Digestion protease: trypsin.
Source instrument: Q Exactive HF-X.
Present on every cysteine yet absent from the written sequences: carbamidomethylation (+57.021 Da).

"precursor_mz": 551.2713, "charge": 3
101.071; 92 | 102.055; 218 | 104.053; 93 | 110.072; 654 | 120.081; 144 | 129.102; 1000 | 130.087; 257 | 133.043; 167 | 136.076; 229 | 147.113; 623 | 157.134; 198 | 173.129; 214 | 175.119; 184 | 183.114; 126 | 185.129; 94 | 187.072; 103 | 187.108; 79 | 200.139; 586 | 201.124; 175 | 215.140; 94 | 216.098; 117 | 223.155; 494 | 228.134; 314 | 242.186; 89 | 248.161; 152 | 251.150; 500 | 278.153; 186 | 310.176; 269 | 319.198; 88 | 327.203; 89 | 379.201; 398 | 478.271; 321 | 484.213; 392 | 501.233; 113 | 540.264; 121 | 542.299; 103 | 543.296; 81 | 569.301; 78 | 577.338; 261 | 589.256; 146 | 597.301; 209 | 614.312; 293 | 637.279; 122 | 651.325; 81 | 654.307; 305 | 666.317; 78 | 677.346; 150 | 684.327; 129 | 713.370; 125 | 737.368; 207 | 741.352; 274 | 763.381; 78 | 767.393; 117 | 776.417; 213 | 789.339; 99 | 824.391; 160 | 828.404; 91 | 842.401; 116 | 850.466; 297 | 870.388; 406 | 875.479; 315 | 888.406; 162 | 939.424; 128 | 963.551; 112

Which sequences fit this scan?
{"IKQ[+0.9840]AGDVDSCVVTMK": 0.95}

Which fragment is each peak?
104.053 -> immonium M | 129.102 -> y1-H2O | 130.087 -> y1-NH3 | 133.043 -> immonium C(cam) | 147.113 -> y1 | 242.186 -> b2 | 278.153 -> y2 | 379.201 -> y3 | 478.271 -> y4 | 577.338 -> y5 | 614.312 -> b6 | 737.368 -> y6 | 824.391 -> y7 | 828.404 -> b8 | 939.424 -> y8

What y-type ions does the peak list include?
y1, y2, y3, y4, y5, y6, y7 and y8.